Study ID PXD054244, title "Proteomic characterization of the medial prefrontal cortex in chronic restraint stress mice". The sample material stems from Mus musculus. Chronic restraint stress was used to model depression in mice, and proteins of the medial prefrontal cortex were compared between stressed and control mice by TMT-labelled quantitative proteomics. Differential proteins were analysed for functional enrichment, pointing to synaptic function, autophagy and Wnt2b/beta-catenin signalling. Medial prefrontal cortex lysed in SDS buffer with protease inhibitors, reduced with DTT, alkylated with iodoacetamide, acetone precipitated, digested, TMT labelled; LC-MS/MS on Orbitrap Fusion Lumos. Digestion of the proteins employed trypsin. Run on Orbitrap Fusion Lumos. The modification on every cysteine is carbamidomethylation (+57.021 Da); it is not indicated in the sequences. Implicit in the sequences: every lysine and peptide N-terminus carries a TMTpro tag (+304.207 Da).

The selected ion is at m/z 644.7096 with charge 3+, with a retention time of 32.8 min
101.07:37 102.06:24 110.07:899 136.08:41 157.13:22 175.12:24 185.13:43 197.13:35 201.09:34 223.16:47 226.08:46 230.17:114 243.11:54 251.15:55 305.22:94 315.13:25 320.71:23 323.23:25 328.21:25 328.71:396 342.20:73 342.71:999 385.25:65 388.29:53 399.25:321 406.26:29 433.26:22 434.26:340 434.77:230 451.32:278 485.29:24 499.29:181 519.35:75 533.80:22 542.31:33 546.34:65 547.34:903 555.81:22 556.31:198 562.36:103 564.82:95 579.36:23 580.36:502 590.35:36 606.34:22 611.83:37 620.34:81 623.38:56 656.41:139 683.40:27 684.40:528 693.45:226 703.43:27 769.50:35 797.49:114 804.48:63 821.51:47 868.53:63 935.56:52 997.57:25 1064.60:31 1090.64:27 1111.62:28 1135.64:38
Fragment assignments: 451.32 [y1 +K]; 580.36 [y2 +E]; 693.45 [y3 +I]; 821.51 [y4 +Q]; 935.56 [y5 +N]; 1064.60 [y6 +E]; 1135.64 [y7 +A]; 434.26 [b1 +E]; 547.34 [b2 +L]; 684.40 [b3 +H]; 342.71 [b3++]; 797.49 [b4 +L]; 399.25 [b4++]; 868.53 [b5 +A]; 434.77 [b5++]; 997.57 [b6 +E]; 499.29 [b6++]; 1111.62 [b7 +N]; 556.31 [b7++]; 620.34 [b8++ +Q]; 562.36 [y2-H2O]; 804.48 [y4-NH3]; 611.83 [b8-NH3++]; 406.26 [a1]; 519.35 [a2]; 656.41 [a3]; 157.13 [internal LA-CO]; 185.13 [internal LA]; 201.09 [internal AE]; 223.16 [internal LH-CO]; 243.11 [internal NQ]; 251.15 [internal LH]; 315.13 [internal AEN]; 101.07 [imm. Q]; 102.06 [imm. E]; 110.07 [imm. H]; 305.22 [intact tag]
Peptide candidates:
- ELHLAENQIEK, very strong, 99%
Modifications: only the fixed ones
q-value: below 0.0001
Protein's organism: Mus musculus
Observed mass: 1931.107 Da
Order not fixed by the main ion series: none